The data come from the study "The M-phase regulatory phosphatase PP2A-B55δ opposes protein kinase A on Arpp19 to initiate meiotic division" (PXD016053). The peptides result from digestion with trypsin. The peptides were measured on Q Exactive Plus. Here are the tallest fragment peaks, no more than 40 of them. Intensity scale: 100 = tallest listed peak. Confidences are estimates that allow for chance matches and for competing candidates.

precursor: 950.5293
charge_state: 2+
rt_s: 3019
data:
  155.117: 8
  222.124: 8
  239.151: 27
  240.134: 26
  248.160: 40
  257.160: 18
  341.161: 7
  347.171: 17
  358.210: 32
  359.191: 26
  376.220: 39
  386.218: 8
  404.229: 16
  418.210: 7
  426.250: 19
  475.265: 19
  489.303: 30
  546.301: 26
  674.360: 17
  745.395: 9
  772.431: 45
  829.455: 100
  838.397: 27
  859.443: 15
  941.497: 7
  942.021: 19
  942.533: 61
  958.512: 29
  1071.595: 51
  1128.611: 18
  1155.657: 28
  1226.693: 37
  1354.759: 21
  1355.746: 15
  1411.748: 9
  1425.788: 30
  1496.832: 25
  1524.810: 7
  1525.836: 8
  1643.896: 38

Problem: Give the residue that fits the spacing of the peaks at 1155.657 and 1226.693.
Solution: The peaks are 71.036 apart, matching alanine (A) with residue mass 71.037.

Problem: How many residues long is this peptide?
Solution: 17 residues in total.

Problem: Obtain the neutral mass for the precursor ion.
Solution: The value is 1899.044 Da, the product of (m/z − 1.00728) and 2.

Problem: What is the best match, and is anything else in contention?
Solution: KQFAAQANVIGPWIQTK (prob. 0.99)

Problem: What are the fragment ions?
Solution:
- b2-H2O, 239.151
- b2-NH3, 240.134
- y2, 248.160
- b2, 257.160
- internal GPW, 341.161
- internal QFA, 347.171
- y3-H2O, 358.210
- y3-NH3, 359.191
- y3, 376.220
- b3-H2O, 386.218
- b3, 404.229
- internal QFAA, 418.210
- b4, 475.265
- y4, 489.303
- b5, 546.301
- b6, 674.360
- b7, 745.395
- y6, 772.431
- y7, 829.455
- b8, 859.443
- b9-NH3, 941.497
- precursor-NH3^2+, 942.021
- y8, 942.533
- b9, 958.512
- b10, 1071.595
- b11, 1128.611
- y10, 1155.657
- y11, 1226.693
- y12, 1354.759
- b13, 1411.748
- y13, 1425.788
- y14, 1496.832
- b14, 1524.810
- y15, 1643.896

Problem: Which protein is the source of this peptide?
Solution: Actinin alpha 1 L homeolog isoform X1 (actn1.L, A0A8J0T8J4), residues 631 to 647 (other genes whose proteins hold it: 1).

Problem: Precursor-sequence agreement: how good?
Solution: Theoretical m/z = 950.5256, thus error = +3.9 ppm.

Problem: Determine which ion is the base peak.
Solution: The identity of the m/z 829.455 peak is y7: the last 7 residues (GPWIQTK), charge 1+.